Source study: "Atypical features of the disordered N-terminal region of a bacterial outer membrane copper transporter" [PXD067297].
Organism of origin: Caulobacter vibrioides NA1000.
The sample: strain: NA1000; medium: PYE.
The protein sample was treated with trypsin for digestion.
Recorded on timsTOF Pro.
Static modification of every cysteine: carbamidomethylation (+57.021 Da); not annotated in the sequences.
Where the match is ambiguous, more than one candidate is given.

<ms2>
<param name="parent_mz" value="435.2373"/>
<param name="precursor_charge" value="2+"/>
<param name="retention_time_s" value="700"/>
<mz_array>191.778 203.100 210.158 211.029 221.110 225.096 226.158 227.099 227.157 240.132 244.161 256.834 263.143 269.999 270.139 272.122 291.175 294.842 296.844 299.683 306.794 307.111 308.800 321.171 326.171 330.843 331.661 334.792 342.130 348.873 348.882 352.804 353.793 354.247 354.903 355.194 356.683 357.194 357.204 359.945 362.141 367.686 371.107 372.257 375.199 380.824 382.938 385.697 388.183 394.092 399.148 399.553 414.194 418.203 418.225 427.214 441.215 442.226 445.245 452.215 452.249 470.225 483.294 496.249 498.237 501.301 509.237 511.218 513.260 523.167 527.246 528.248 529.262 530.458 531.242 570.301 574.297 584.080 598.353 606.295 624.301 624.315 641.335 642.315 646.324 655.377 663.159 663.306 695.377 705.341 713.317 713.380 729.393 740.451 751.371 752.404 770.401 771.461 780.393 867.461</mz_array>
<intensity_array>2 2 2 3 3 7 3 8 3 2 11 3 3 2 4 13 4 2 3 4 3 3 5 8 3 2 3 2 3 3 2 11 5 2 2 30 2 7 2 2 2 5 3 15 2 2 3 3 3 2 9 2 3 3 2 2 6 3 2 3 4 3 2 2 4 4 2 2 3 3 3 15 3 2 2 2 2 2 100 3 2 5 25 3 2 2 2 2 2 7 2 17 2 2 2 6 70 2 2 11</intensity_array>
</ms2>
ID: VGDPEKPK
Probability correct: 99%
Modified residues: none
Formula: C38H64N10O13
Precursor error: -6.2 ppm
Intensity explained: 52%
Bond coverage: 6 of 7
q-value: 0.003
Protein: HerA helicase-related ATPase (CCNA_00088, A0A0H3C2P9)
Residues: 256-263
Order not shown by the fragments: P7-K8
Assignments:
227.099 int(PE)
244.161 y2+
272.122 b3+
299.683 y5++
342.130 int(DPE)
354.247 y3-H2O+
355.194 int(PEK)
357.194 y6++
372.257 y3+
399.148 int(GDPE)
452.249 int(PEKP)
470.225 int(DPEK)
483.294 y4-H2O+
501.301 y4+
598.353 y5+
713.380 y6+
770.401 y7+